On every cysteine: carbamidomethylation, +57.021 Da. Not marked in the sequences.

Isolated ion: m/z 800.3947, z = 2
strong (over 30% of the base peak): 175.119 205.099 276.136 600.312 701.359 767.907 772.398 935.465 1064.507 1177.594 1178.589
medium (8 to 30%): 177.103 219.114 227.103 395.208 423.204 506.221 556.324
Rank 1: GFAFIEYATPEQAR (0.99)
Calculated monoisotopic mass: 1598.7729 Da
Precursor mass error: +1.2 ppm
Explained intensity: 90%
Protein match: RRM domain-containing protein (THAPSDRAFT_23196, B8C685)
Position in protein: 231-244
Precursor neutral mass: 1598.775 Da
Order not shown by the fragments: G1-F2, P10-A13
Marked peaks:
- 175.119: y1
- 177.103: a2
- 205.099: b2
- 219.114: int FA
- 227.103: int PE
- 276.136: b3
- 395.208: a4
- 423.204: b4
- 600.312: y5
- 701.359: y6
- 772.398: y7
- 935.465: y8
- 1064.507: y9
- 1177.594: y10
- 1178.589: y10+i

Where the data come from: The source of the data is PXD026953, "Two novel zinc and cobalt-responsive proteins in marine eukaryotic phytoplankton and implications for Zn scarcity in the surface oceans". Sample details: organism: Thalassiosira pseudonana; strain: CCMP1335; material: whole cells; treatment: cobalt added (no zinc); time: log phase; medium: EDTA-buffered trace metal seawater medium. Enzymatic digestion was performed using trypsin. Instrument: Q Exactive.